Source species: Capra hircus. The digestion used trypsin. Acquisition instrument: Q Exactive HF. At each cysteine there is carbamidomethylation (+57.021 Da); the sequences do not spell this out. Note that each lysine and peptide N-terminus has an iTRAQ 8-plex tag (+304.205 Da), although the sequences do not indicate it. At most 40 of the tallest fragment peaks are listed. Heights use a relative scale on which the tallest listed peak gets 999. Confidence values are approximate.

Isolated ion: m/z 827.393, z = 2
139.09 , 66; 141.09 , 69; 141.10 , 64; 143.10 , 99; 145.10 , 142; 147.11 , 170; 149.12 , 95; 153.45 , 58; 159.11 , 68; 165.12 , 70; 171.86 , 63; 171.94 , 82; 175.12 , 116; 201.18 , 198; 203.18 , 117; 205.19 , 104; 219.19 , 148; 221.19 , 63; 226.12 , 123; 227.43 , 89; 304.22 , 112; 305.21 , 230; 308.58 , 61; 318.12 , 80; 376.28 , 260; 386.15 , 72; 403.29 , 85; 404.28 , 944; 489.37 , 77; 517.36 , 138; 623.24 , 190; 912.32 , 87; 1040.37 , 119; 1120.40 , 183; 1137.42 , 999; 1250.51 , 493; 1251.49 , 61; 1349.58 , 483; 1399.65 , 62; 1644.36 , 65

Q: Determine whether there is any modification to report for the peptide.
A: No modification to report.

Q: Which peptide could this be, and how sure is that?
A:
- VLPQCECQCR (prob. 99%)

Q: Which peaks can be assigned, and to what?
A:
ion	m/z
y1	175.12
internal PQ	226.12
y2-NH3	318.12
a1	376.28
internal PQC	386.15
b1	404.28
a2	489.37
b2	517.36
y4	623.24
y6	912.32
y7	1040.37
y8-NH3	1120.40
y8	1137.42
y9	1250.51